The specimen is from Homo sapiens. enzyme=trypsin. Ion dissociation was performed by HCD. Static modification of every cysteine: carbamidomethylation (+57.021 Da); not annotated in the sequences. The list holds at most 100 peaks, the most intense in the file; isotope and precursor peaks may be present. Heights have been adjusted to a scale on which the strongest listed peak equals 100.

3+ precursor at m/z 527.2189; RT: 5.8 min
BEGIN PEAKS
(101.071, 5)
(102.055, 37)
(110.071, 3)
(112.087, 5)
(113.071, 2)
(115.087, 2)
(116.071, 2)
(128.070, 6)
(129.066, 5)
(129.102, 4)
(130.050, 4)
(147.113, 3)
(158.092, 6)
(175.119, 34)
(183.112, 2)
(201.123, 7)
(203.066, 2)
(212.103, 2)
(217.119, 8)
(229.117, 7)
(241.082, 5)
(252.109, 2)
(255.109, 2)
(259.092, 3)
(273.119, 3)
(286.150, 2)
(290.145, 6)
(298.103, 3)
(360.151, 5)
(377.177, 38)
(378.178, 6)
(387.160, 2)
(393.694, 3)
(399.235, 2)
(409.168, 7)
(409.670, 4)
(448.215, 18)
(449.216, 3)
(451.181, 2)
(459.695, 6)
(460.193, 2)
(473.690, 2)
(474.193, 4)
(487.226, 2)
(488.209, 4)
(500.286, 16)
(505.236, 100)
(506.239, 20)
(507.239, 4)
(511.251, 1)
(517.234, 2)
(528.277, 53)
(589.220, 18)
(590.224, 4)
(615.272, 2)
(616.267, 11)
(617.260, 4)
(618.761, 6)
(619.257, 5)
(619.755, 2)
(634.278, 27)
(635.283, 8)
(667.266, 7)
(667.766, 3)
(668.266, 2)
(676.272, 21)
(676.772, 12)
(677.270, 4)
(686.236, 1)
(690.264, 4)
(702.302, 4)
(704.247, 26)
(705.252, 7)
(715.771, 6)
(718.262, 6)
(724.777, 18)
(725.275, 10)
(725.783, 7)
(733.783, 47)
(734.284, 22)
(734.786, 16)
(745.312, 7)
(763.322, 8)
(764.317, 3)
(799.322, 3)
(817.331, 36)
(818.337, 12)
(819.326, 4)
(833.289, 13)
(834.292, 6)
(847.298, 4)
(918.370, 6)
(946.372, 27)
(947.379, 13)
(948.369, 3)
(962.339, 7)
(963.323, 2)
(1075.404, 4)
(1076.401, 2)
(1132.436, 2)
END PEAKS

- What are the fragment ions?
  y1 +R (175.12), y2 +D (290.15), y3 +S (377.18), y4 +A (448.22), y5 +G (505.24), y6 +E (634.28), y7 +E (763.32), y11²⁺ (618.76), y12²⁺ +D (676.27), y12³⁺ (451.18), y13²⁺ +D (733.78), b2 +ID (229.12), b5 +DRD (615.27), b6 +S (702.30), b7 +D (817.33), b7²⁺ (409.17), b8 +E (946.37), b8²⁺ (473.69), b10 +EG (1132.44), y1-NH3 (158.09), y2-NH3 (273.12), y3-NH3 (360.15), y5-H2O (487.23), y5-NH3 (488.21), y6-H2O (616.27), y7-H2O (745.31), y12-H2O²⁺ (667.27), y13-H2O²⁺ (724.78), b7-H2O (799.32), a2 (201.12), int GA-CO (101.07), int GA (129.07), int DS (203.07), int EE-H2O (241.08), int EE (259.09), int DDR (387.16), int DRDS (474.19), imm. E (102.06), imm. R-NH3 (112.09), y3 iso1 (378.18), b7²⁺ iso1 (409.67), y4 iso1 (449.22), y5 iso1 (506.24), y5 iso2 (507.24), y11²⁺ iso1 (619.26), y11²⁺ iso2 (619.76), y6 iso1 (635.28), y12-H2O²⁺ iso1 (667.77), y12-H2O²⁺ iso2 (668.27), y12²⁺ iso1 (676.77), y12²⁺ iso2 (677.27), y13-H2O²⁺ iso1 (725.28), y13-H2O²⁺ iso2 (725.78), y13²⁺ iso1 (734.28), y13²⁺ iso2 (734.79), b7 iso1 (818.34), b8 iso1 (947.38)

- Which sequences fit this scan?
  IDDRDSDEEGASDR (near certain)